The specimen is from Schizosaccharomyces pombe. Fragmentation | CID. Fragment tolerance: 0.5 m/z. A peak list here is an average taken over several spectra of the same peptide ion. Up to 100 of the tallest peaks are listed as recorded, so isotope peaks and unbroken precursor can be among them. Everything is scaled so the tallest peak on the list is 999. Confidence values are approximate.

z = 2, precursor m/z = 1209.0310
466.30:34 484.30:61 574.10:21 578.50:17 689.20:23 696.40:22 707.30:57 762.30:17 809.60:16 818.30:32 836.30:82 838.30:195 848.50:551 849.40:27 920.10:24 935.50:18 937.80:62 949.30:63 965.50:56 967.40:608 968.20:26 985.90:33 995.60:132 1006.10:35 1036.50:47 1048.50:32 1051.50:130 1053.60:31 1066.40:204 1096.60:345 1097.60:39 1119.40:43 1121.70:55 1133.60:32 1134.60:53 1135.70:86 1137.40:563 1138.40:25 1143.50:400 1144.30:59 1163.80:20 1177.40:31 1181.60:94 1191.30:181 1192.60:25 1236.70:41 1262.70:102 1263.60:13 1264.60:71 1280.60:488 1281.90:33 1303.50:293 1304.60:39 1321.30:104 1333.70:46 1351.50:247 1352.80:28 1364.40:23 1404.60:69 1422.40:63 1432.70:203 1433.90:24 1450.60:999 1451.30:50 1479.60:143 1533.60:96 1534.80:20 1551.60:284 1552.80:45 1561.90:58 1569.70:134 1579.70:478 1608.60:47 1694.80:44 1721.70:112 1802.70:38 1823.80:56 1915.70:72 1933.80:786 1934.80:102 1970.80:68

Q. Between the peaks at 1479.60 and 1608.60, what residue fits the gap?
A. The distance between the peaks is 129.00, which fits the residue mass of glutamate (E), 129.04.

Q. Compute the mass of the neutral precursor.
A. 2416.047 Da; that is (m/z − 1.00728) times 2.

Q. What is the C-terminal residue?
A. L/I, that is, leucine or isoleucine.

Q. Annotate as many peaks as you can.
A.
- 838.30: y7
- 967.40: y8
- 1066.40: y9
- 1137.40: y10
- 1479.60: y13
- 1608.60: y14
- 1721.70: y15
- 1933.80: y17
- 484.30: b5
- 696.40: b7
- 1053.60: b10
- 1181.60: b11
- 1280.60: b12
- 1351.50: b13
- 1450.60: b14
- 1579.70: b15
- 1694.80: b16
- 1823.80: b17
- 1970.80: b18
- 949.30: y8-18
- 1119.40: y10-18
- 1915.70: y17-18
- 466.30: b5-18
- 1262.70: b12-18
- 1333.70: b13-18
- 1432.70: b14-18
- 1138.40: y10 isotope
- 1934.80: y17 isotope

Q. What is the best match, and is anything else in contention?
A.
1. ESVPAPDLEDQVAVEDEM[Oxidation]ADEL (secure, 99%)

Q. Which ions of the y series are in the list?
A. y7, y8, y9, y10, y13, y14, y15 and y17.

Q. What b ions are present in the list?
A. b5, b7, b10, b11, b12, b13, b14, b15, b16, b17 and b18.

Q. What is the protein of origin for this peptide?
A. Putative protein disulfide-isomerase C1F5.02 (SPAC1F5.02, Q10057), residues 471 to 492.